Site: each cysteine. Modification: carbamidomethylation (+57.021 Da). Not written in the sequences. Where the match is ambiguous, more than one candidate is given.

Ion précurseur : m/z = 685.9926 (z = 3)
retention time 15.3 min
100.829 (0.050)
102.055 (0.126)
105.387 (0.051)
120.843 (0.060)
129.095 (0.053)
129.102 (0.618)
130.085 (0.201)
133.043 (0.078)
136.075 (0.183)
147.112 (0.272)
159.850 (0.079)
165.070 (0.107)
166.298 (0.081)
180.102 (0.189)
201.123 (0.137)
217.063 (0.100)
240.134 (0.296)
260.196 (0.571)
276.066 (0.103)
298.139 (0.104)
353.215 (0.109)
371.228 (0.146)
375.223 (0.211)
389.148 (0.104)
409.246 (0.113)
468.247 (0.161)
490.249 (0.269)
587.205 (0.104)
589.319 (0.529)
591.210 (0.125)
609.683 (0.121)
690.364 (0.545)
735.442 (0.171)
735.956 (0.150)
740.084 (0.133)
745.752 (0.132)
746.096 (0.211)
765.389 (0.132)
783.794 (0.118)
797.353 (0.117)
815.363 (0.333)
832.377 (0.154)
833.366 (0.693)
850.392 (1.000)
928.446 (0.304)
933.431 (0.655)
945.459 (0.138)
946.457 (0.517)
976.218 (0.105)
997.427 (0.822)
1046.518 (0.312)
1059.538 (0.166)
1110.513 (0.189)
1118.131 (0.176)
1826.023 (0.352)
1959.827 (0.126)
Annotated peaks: 147.112: y1 | 260.196: y2 | 375.223: y3 | 490.249: y4 | 589.319: y5 | 690.364: y6 | 850.392: y7 | 997.427: y8 | 1110.513: y9 | 371.228: b3 | 833.366: b7 | 946.457: b8 | 1059.538: b9 | 129.102: y1-H2O | 130.085: y1-NH3 | 832.377: y7-H2O | 933.431: y8-CH4SO | 1046.518: y9-CH4SO | 240.134: b2-H2O | 353.215: b3-H2O | 468.247: b4-H2O | 815.363: b7-H2O | 928.446: b8-H2O | 102.055: a1 | 201.123: internal-SL | 133.043: immonium C(cam)
Likeliest peptide: EKIDMESLLM(+15.99)CTVDDLK (confident, 99%)
Modified residues: oxidation on M10
Elemental formula: C85H146N20O32S3
Precursor error: -0.7 ppm
Explained intensity: 71%
Bond coverage: 11 of 16
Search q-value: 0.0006

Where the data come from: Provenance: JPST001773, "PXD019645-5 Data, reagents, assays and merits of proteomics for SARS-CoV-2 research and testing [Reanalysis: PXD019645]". The digest was prepared with trypsin. Tandem mass spectra were obtained on Orbitrap Fusion Lumos.